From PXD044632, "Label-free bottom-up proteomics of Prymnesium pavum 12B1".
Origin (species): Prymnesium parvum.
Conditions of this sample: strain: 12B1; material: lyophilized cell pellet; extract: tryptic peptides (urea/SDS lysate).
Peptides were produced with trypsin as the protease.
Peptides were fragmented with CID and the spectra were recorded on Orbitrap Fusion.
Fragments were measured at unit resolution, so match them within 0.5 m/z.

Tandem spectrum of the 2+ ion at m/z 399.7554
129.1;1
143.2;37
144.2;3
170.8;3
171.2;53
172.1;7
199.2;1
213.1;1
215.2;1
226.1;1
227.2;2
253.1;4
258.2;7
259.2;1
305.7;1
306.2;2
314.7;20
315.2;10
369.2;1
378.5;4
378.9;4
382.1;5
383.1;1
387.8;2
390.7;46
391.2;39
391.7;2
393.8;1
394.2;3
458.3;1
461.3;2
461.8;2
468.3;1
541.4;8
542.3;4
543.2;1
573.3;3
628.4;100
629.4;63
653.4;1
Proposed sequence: AVSPLLAK
Est. probability: 85%
Mods: none
Calculated mass: 797.5011 Da
Matched intensity: 60%
Cleavages seen: 2 of 7
Protein: Uncharacterized protein (AB1Y20_008381, A0AB34IT27)
Protein's organism: Prymnesium parvum
Measured neutral mass: 797.496 Da
Residues whose order the peaks leave open: A1-V2, P4-K8
Fragment ions: y5+ at 541.4; y6+ at 628.4; y6++ at 314.7; b2+ at 171.2; b3+ at 258.2; a2+ at 143.2; p-H2O++ at 390.7